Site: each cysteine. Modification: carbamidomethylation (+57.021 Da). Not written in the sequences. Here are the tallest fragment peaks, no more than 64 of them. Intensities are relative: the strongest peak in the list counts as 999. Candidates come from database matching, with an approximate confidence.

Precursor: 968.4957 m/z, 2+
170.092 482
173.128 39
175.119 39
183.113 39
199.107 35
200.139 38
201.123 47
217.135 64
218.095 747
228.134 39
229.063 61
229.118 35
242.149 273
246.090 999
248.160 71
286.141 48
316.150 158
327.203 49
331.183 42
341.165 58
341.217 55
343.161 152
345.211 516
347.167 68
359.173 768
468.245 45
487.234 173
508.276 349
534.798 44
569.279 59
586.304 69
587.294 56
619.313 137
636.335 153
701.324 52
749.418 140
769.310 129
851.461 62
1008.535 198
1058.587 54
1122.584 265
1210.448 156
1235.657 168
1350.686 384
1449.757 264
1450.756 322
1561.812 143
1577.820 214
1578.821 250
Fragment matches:
  248.160 y2+
  345.211 y3+
  508.276 y4+
  636.335 y5+
  749.418 y6+
  1008.535 y9+
  1122.584 y10+
  1235.657 y11+
  1350.686 y12+
  1449.757 y13+
  1577.820 y14+
  246.090 b2+
  359.173 b3+
  487.234 b4+
  586.304 b5+
  701.324 b6+
  327.203 y3-H2O+
  619.313 y5-NH3+
  229.063 b2-NH3+
  341.165 b3-H2O+
  569.279 b5-NH3+
  218.095 a2+
  331.183 a3+
  199.107 internal PT
  200.139 internal QV-CO
  201.123 internal DL-CO
  228.134 internal QV
  229.118 internal DL
  242.149 internal IQ
  341.217 internal IQV
  343.161 internal QVD
  1450.756 y13+ M+1
  1578.821 y14+ M+1
Rank 1: NMIQVDLNGTTLQYPTK 0.99
Elemental formula: C84H138N22O28S
Calculated mass: 1934.9772 Da
Precursor error: -0.2 ppm
Backbone bonds with an ion: 12 of 16
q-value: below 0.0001
Observed mass: 1934.977 Da
Order taken from the database: N1-M2, G9-T11, T16-K17

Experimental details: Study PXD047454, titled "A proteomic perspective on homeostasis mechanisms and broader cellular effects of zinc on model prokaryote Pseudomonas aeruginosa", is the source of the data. The sample is from Pseudomonas aeruginosa PAO1. Sample conditions: material: cells; medium: M9 minimal medium; time: 16 h (mid-log phase). The sample was digested using trypsin. The data come from Q Exactive.